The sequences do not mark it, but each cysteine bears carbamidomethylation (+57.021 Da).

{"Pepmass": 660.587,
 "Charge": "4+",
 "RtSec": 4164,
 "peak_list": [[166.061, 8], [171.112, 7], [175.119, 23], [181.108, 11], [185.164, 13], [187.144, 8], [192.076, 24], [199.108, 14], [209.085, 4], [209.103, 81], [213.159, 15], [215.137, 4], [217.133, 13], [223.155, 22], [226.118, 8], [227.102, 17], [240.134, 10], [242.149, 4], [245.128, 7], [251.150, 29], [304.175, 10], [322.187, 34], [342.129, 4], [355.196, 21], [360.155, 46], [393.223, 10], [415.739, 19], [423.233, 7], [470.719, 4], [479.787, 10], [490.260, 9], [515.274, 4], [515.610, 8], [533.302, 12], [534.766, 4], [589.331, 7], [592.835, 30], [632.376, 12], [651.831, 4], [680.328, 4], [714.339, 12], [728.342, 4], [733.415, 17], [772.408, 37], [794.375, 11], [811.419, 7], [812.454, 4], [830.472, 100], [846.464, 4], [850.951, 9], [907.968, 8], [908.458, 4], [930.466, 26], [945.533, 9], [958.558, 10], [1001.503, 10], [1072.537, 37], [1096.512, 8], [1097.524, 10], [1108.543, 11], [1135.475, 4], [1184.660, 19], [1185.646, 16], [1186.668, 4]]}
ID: AHITCNKN(+0.98)GVPFDPEKPTVTSGIR
ID confidence: probable
Other candidates: nothing close
Molecular formula: C114H183N33O37S; Matched intensity: 69%; Protein match: Serine hydroxymethyltransferase (glyA1, Q5LPA8); Protein positions: 346-369; Protein's organism: Ruegeria pomeroyi; Residues the ladder does not order: A1-H2, C5-K7, G9-V10, P11-D13, P14-E15, T20-I23
Peak assignments: 830.472 is y8, 209.103 is b2, 360.155 is int(PFD), 772.408 is y14 2+, 322.187 is b3, 592.835 is y11 2+, 251.150 is int(HI), 175.119 is y1, 223.155 is int(HI-CO), 355.196 is int(PEK), 415.739 is y8 2+, 1184.660 is y11, 227.102 is int(PE), 733.415 is y7, 199.108 is int(PT), 217.133 is int(PF-CO), 632.376 is y6, 533.302 is y5, 181.108 is a2, 479.787 is y9 2+, 304.175 is b3-H2O, 958.558 is y9, 1097.524 is b10 isotope, 187.144 is int(IT-CO), 907.968 is y17 2+, 1096.512 is b10, 245.128 is int(PF), 423.233 is b4, 171.112 is int(GI), 812.454 is y8-H2O, 215.137 is int(IT), 728.342 is b13 2+, 515.274 is y14 3+, 470.719 is b8 2+, 342.129 is int(DPE)

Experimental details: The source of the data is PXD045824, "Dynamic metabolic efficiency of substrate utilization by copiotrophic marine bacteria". Species in the dataset: Alteromonas macleodii and Ruegeria pomeroyi DSS-3. The sample: strain: DSS-3; material: cells; medium: acetate. Proteins were digested with trypsin. Which instrument? Orbitrap Fusion.